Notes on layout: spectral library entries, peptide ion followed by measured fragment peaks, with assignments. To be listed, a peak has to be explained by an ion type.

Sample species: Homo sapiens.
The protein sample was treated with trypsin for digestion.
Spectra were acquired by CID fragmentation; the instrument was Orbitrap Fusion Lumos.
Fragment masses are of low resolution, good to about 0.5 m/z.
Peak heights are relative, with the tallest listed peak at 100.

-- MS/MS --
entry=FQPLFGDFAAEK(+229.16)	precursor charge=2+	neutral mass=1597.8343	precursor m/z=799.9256
(376.20, 9) (y1)|(377.21, 2) (y1 M+1)|(469.21, 3) (b4-NH3)|(486.10, 3) (b4)|(505.23, 7) (y2)|
(506.43, 3) (y2 M+1)|(576.27, 7) (y3)|(577.22, 3) (y3 M+1)|(616.15, 2) (b5-NH3)|(633.36, 4) (b5)|
(647.32, 4) (y4)|(662.73, 100) (y10^2)|(909.40, 2) (y6)|(1023.31, 3) (b9)|(1094.48, 2) (b10)|
(1113.41, 5) (y8)|(1323.57, 4) (y10)
Probability correct: 0.99

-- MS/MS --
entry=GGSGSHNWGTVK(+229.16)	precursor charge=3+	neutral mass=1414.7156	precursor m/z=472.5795
(238.23, 3) (y2^2)|(376.24, 36) (y1)|(377.22, 5) (y1 M+1)|(420.86, 3) (b9^2)|(457.22, 3) (y2-H2O)|
(462.38, 13) (b10-H2O^2)|(466.76, 100) (parent-H2O^3)|(511.97, 21) (b11-H2O^2)|(520.79, 8) (b11^2)|(576.24, 4) (y3)
Probability correct: 0.98

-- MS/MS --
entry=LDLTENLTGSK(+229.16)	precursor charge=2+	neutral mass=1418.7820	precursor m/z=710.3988
(376.27, 38) (y1)|(443.38, 8) (b4)|(463.29, 25) (y2)|(520.30, 80) (y3)|(521.37, 4) (y3 M+1)|
(554.30, 8) (b5-H2O)|(572.26, 9) (b5)|(596.43, 12) (y9^2)|(603.35, 4) (y4-H2O)|(621.34, 100) (y4)|
(622.35, 10) (y4 M+1)|(668.27, 7) (b6-H2O)|(669.27, 13) (b6-NH3)|(686.38, 22) (b6)|(687.40, 13) (b6 M+1)|
(701.53, 19) (parent-H2O^2)|(734.41, 21) (y5)|(781.38, 11) (b7-H2O)|(782.29, 17) (b7-NH3)|(799.41, 24) (b7)|
(848.53, 34) (y6)|(849.46, 5) (y6 M+1)|(882.36, 12) (b8-H2O)|(883.47, 19) (b8-NH3)|(900.49, 23) (b8)|
(939.38, 4) (b9-H2O)|(940.52, 5) (b9-NH3)|(977.47, 17) (y7)|(978.57, 4) (y7 M+1)|(1026.44, 5) (b10-H2O)|
(1027.49, 7) (b10-NH3)|(1044.53, 9) (b10)|(1078.55, 7) (y8)
Probability correct: 0.99

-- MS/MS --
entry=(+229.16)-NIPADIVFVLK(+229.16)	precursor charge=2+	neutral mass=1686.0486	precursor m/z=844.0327
(316.32, 9) (a1)|(344.30, 36) (b1)|(376.26, 36) (y1)|(457.31, 68) (b2)|(458.27, 5) (b2 M+1)|
(489.20, 7) (y2)|(554.36, 5) (b3)|(588.33, 8) (y3)|(735.39, 16) (y4)|(740.38, 42) (b5)|
(741.25, 7) (b5 M+1)|(853.53, 6) (b6)|(947.53, 32) (y6)|(948.64, 15) (y6 M+1)|(1099.72, 9) (b8)|
(1198.51, 7) (b9)|(1230.72, 100) (y9)|(1231.65, 14) (y9 M+1)|(1311.66, 9) (b10)
Probability correct: 0.99

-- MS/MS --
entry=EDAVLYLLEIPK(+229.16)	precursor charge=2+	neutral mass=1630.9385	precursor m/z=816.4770
(376.26, 6) (y1)|(473.31, 100) (y2)|(474.22, 6) (y2 M+1)|(586.35, 15) (y3)|(715.47, 12) (y4)|
(716.40, 2) (y4 M+1)|(804.41, 4) (b7)|(828.49, 8) (y5)|(899.40, 2) (b8-H2O)|(917.48, 8) (b8)|
(918.48, 1) (b8 M+1)|(941.56, 5) (y6)|(1046.53, 21) (b9)|(1047.48, 6) (b9 M+1)|(1104.64, 3) (y7)|
(1131.60, 3) (a10)|(1141.69, 3) (b10-H2O)|(1142.57, 1) (b10-H2O M+1)|(1159.54, 65) (b10)|(1160.60, 13) (b10 M+1)
Probability correct: 0.99

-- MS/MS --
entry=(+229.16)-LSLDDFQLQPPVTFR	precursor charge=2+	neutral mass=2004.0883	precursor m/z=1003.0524
(423.29, 4) (y3)|(430.20, 7) (b2)|(515.29, 3) (a3)|(543.38, 6) (b3)|(658.32, 50) (b4)|
(659.30, 6) (b4 M+1)|(698.33, 7) (y6-H2O)|(699.29, 14) (y6-NH3)|(716.36, 100) (y6)|(717.37, 13) (y6 M+1)|
(773.39, 55) (b5)|(774.28, 5) (b5 M+1)|(844.34, 13) (y7)|(920.50, 7) (b6)|(957.47, 17) (y8)|
(958.63, 6) (y8 M+1)|(1030.58, 3) (b7-H2O)|(1048.51, 22) (b7)|(1049.59, 5) (b7 M+1)|(1085.63, 5) (y9)|
(1143.61, 4) (b8-H2O)|(1161.60, 25) (b8)|(1232.69, 61) (y10)|(1233.55, 9) (y10 M+1)|(1271.64, 4) (b9-H2O)|
(1289.64, 84) (b9)|(1290.68, 12) (b9 M+1)|(1347.66, 45) (y11)|(1348.69, 7) (y11 M+1)|(1386.71, 3) (b10)|
(1462.73, 10) (y12)|(1565.80, 3) (b12-NH3)|(1575.72, 5) (y13)|(1662.83, 17) (y14)|(1663.68, 5) (y14 M+1)
Probability correct: 0.99